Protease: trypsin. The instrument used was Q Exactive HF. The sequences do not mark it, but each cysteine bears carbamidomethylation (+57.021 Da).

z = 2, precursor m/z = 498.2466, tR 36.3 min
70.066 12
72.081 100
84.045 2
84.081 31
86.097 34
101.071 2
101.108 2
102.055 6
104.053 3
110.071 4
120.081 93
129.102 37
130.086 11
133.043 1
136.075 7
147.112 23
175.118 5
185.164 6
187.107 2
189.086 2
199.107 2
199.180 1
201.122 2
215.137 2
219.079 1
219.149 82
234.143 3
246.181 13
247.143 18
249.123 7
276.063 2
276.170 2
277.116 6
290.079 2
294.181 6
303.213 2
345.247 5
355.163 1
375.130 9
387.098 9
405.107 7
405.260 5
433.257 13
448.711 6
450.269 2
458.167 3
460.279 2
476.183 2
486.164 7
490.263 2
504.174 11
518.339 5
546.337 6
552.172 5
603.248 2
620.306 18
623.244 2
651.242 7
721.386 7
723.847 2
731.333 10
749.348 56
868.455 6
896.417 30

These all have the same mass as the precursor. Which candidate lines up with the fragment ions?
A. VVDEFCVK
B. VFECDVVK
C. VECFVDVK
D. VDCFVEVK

VFECDVVK, choice B. b and y ions matched in the spectrum: 4 for A, 10 for B, 5 for C and 5 for D.

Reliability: 99%
Peak labels: 72.081: Imm-V, 84.045: Imm-E-H2O, 84.081: Imm-K-NH3, 101.108: Imm-K, 102.055: Imm-E, 120.081: Imm-F, 129.102: y1-H2O, 130.086: y1-NH3, 133.043: Imm-C(cam), 147.112: y1, 219.149: a2, 246.181: y2, 247.143: b2, 249.123: int FE-CO, 276.063: int CD, 277.116: int FE, 290.079: int EC, 345.247: y3, 375.130: int CDV, 387.098: int ECD-H2O, 405.107: int ECD, 448.711: y7(2+), 460.279: y4, 504.174: int ECDV, 552.172: int FECD, 620.306: y5, 623.244: a5, 651.242: b5, 731.333: y6-H2O, 749.348: y6, 896.417: y7